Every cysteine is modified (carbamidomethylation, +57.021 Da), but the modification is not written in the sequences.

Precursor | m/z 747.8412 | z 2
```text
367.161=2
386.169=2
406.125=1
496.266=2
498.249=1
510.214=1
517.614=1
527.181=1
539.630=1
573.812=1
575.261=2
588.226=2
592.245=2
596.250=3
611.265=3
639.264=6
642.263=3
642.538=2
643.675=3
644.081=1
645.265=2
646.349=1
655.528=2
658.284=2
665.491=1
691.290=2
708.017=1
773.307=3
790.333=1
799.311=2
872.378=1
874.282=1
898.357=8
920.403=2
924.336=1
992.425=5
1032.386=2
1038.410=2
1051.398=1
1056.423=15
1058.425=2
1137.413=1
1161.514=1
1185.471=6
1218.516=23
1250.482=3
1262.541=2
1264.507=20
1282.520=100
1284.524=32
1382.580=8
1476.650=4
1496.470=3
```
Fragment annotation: 510.214 (y4), 639.264 (y5), 898.357 (y7), 1056.423 (y9), 1185.471 (y10), 1282.520 (y11), 691.290 (y12(2+)), 496.266 (b5), 575.261 (y5-CH4SO), 992.425 (y9-CH4SO), 1038.410 (y9-H2O), 1218.516 (y11-CH4SO), 1264.507 (y11-H2O), 406.125 (internal EM[Oxidation]E)
Best match: LVPEGTCVEM[Oxidation]ESK [0.99]
Modified residues: oxidation on M10
Molecular formula: C61H103N15O24S2
Calculated mass: 1493.6742 Da
Bonds covered: 8 of 12
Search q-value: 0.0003
Order not shown by the fragments: C7-V8, M10-K13

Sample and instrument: The digest was prepared with trypsin. Data were collected on timsTOF Pro.